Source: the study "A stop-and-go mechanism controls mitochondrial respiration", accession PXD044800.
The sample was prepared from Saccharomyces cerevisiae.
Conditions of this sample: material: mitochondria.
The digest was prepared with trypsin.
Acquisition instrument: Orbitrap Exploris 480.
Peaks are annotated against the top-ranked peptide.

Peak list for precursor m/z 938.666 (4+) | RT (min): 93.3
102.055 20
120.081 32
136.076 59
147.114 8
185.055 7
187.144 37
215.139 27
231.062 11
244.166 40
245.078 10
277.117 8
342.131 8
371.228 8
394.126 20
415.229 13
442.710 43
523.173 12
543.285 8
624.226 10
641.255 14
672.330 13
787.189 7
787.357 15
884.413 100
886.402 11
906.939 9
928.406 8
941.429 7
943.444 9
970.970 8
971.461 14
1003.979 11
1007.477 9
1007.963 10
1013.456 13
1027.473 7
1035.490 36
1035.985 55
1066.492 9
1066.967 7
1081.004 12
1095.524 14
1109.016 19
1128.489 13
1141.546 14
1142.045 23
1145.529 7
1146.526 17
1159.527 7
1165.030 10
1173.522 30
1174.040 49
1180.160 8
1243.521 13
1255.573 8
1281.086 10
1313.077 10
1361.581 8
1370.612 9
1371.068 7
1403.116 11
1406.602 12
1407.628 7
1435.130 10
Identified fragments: y1+ +K 147.114 | y2+ +P 244.166 | y4+ +GN 415.229 | y5+ +Q 543.285 | y6+ +E 672.330 | y7+ +D 787.357 | y8+ +P 884.413 | y8++ 442.710 | y9+ +E 1013.456 | y10+ +D 1128.489 | y11+ +D 1243.521 | b2+ +TL 215.139 | b4+ +VG 371.228 | b10+ 1095.524 | b17++ 970.970 | b18++ +E 1035.490 | b19++ +F 1109.016 | b20++ +E 1173.522 | b20-NH3++ 1165.030 | b23-NH3++ 1361.581 | a2+ 187.144 | int. DD 231.062 | int. DE 245.078 | int. EF 277.117 | int. DEP 342.131 | int. YDD 394.126 | int. PDEQGN 641.255 | immonium E 102.055 | immonium F 120.081 | immonium Y 136.076 | b18++ iso1 1035.985
Sequence: TLVGVSH(+57.02)TNEEVRNM(+15.99)AEEFEYDDEPDEQGNPK
Confidence: long shot
Not ruled out: TLVGVSHTNE(+57.02)EVRNM(+15.99)AEEFEYDDEPDEQGNPK - long shot; TLVGVSHTNEE(+57.02)VRNM(+15.99)AEEFEYDDEPDEQGNPK - long shot; TLVGVSHTNEEVRNM(+15.99)AE(+57.02)EFEYDDEPDEQGNPK - long shot
The site of the modification is ambiguous.